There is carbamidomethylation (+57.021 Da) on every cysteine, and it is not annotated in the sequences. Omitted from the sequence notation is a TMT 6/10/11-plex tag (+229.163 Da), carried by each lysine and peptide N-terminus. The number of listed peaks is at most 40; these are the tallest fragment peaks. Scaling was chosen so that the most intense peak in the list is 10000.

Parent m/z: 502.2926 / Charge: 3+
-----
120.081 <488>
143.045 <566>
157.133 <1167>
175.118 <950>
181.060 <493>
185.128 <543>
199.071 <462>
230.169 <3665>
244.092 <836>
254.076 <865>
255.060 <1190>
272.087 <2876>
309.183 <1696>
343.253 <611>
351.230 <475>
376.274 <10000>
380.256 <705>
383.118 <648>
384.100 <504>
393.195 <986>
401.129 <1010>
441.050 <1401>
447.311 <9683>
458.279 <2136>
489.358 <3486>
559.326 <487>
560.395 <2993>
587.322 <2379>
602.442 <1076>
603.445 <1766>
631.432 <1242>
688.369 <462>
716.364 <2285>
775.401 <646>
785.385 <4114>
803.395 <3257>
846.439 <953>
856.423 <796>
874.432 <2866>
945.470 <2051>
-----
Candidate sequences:
1. LDEESAALAK (confidence 0.99)
Molecular formula: C60[13C]8H115N13[15N]2O22; Monoisotopic mass: 1503.8550 Da; Error: +0.6 ppm; Intensity explained: 70%; Bonds covered: 9 of 9; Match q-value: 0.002
Explained peaks:
mz,ion
157.133,internal AL-CO
185.128,internal AL
230.169,tag ion
343.253,b1
376.274,y1
447.311,y2
458.279,b2
559.326,a3
560.395,y3
587.322,b3
631.432,y4
688.369,a4
716.364,b4
775.401,a5
785.385,b5-H2O
803.395,b5
846.439,a6
856.423,b6-H2O
874.432,b6
945.470,b7

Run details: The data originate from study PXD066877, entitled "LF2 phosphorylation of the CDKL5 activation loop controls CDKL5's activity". The sample under study is from Chlamydomonas reinhardtii. Digestion enzyme: trypsin. Fragmentation: HCD.